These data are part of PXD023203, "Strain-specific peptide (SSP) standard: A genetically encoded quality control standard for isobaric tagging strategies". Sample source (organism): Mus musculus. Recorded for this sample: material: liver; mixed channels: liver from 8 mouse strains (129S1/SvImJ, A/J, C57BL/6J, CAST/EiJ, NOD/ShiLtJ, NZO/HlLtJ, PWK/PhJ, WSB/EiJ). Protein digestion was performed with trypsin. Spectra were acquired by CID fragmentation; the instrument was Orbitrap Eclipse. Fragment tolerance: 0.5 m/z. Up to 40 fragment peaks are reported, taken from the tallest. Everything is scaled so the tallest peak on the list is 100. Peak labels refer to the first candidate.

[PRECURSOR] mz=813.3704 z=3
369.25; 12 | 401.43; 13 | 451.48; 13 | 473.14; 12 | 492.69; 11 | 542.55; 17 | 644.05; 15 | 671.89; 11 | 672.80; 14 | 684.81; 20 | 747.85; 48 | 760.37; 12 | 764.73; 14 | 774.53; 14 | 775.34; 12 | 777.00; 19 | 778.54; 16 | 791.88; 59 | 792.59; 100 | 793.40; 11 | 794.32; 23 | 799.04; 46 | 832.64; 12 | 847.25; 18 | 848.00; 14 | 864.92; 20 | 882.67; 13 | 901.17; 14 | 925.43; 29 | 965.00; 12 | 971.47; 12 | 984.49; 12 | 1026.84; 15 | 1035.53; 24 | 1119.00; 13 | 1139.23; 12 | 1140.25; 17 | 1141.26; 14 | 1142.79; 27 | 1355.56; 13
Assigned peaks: 925.43 y16(2+), 1035.53 b15(2+), 847.25 y6, 542.55 y8(2+), 1355.56 b10, 832.64 y14(2+) or b5, 369.25 y3, 984.49 y7, 671.89 y11(2+), 492.69 y7(2+) or y12-18(3+)
Interpretation: (tmtpro)-M(ox)HSVGIC(triox)GSDVHYWEHGR
Certainty: 0.85
Modified residues: a TMTpro tag on the N-terminus, oxidation on M1 and trioxidation on C7 | Formula: C97[13C]7H153N29[15N]2O33S2 | Theoretical neutral mass: 2437.0864 Da | Precursor error: +1.2 ppm | Intensity explained: 20% | Protein match: Sorbitol dehydrogenase (Sord, Q64442) | Residues: 39-56 | Observed mass: 2437.089 Da | Residues the ladder does not order: M1-H2, S3-C7, G8-D10, Y13-E15, H16-R18